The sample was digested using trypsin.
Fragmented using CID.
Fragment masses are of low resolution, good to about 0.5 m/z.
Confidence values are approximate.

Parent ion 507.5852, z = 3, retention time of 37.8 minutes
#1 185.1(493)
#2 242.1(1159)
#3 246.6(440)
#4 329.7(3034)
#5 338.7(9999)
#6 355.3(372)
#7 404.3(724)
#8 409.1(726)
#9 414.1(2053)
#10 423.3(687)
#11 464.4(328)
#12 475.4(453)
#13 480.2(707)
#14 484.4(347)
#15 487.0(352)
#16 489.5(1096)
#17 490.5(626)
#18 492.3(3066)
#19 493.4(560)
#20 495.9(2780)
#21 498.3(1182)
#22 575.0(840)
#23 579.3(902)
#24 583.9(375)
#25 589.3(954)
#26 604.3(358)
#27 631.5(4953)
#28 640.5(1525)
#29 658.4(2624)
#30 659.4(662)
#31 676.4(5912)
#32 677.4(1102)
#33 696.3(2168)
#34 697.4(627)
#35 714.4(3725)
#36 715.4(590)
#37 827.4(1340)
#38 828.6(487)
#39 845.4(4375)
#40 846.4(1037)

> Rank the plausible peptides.
- LQLEETMPSPYGR, probability 99%

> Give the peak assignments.
492.3 y(4) | 246.6 y(4)^2+ | 579.3 y(5) | 676.4 y(6) | 338.7 y(6)^2+ | 404.3 y(7)^2+ | 583.9 y(10)^2+ | 640.5 y(11)^2+ | 242.1 b(2) | 355.3 b(3) | 484.4 b(4) | 714.4 b(6) | 845.4 b(7) | 423.3 b(7)^2+ | 658.4 y(6)-H2O | 329.7 y(6)-H2O^2+ | 575.0 y(10)-H2O^2+ | 631.5 y(11)-H2O^2+ | 827.4 b(7)-H2O | 414.1 b(7)-H2O^2+ | 696.3 b(6)-H2O or y(12)-NH3^2+ | 493.4 y(4) isotope | 659.4 y(6)-H2O isotope | 677.4 y(6) isotope | 715.4 b(6) isotope | 828.6 b(7)-H2O isotope | 846.4 b(7) isotope

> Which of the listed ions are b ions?
b2, b3, b4, b6 and b7.

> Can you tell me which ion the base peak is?
The peak at m/z 338.7 is y(6)^2+: the last 6 residues (PSPYGR), charge 2+.

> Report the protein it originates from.
DNA topoisomerase 2-beta (TOP2B, Q02880), residues 1228 to 1240.

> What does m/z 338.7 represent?
m/z 338.7: y(6)^2+, the last 6 residues (PSPYGR), charge 2+.